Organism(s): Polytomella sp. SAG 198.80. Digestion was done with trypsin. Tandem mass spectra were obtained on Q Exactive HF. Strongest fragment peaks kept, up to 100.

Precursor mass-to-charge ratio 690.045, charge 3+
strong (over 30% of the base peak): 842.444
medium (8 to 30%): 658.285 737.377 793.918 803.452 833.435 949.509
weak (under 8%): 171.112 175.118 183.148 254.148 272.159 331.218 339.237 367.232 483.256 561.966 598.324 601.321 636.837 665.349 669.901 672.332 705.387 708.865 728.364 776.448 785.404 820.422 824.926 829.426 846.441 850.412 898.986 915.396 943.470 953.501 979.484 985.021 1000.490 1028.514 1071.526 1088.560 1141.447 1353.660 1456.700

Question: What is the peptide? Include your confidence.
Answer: VATLPLGSGALAGNPFGVDRR (prob. 99%)

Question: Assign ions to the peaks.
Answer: 175.118: y1; 331.218: y2; 1088.560: y10; 601.321: y11++; 636.837: y12++; 665.349: y13++; 708.865: y14++; 737.377: y15++; 793.918: y16++; 842.444: y17++; 898.986: y18++; 949.509: y19++; 985.021: y20++; 171.112: b2; 272.159: b3; 829.426: y7-NH3; 943.470: y8-NH3; 1000.490: y9-NH3; 1071.526: y10-NH3; 728.364: y15-H2O++; 785.404: y16-NH3++; 833.435: y17-H2O++; 254.148: b3-H2O; 367.232: b4-H2O; 483.256: PLGSGA internal

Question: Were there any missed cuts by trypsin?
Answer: 1, C-terminal to R20.

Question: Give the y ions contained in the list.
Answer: y1, y2, y10, y11, y12, y13, y14, y15, y16, y17, y18, y19 and y20.